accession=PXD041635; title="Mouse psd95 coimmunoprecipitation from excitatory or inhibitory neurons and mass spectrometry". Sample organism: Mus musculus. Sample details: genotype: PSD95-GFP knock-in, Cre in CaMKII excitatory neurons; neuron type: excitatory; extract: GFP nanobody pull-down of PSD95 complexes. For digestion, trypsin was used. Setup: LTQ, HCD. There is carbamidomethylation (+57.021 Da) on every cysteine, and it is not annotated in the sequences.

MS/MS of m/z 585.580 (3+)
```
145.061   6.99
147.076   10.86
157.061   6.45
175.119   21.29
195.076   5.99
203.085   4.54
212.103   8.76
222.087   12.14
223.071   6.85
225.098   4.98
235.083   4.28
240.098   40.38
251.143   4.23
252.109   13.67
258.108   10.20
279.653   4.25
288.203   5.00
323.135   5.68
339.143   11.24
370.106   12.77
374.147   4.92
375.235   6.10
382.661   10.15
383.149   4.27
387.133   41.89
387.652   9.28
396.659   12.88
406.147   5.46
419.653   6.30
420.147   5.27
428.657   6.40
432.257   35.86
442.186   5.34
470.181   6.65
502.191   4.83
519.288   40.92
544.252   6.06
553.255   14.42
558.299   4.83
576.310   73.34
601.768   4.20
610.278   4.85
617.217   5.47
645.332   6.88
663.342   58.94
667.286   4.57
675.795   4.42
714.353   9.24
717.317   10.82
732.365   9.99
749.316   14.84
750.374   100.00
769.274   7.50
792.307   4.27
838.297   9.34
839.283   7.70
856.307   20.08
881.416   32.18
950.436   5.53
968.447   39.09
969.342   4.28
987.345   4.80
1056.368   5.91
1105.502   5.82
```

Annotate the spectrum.
175.119 is y1, 288.203 is y2, 375.235 is y3, 432.257 is y4, 519.288 is y5, 576.310 is y6, 663.342 is y7, 750.374 is y8, 881.416 is y9, 968.447 is y10, 1105.502 is y11, 553.255 is y11++, 610.278 is y12++, 675.795 is y13++, 749.316 is y14++, 258.108 is b2, 251.143 is y5-H2O++, 558.299 is y6-H2O, 279.653 is y6-H2O++, 645.332 is y7-H2O, 732.365 is y8-H2O, 950.436 is y10-H2O, 544.252 is y11-H2O++, 601.768 is y12-NH3++, 667.286 is y13-NH3++, 717.317 is y14-CH4SO++, 240.098 is b2-H2O, 387.133 is b3-H2O, 769.274 is b6-H2O, 856.307 is b7-H2O, 428.657 is b7-H2O++, 987.345 is b8-H2O, 145.061 is SG internal, 225.098 is HS internal, 252.109 is NH internal, 339.143 is NHS internal, 383.149 is MNH internal, 470.181 is MNHS internal

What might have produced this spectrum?
EQM[Oxidation]MNHSMSSGSGSLR
Assignment confidence: 98%
Close rivals: none close

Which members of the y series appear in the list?
y1, y2, y3, y4, y5, y6, y7, y8, y9, y10, y11, y12, y13 and y14.

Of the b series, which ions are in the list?
b2.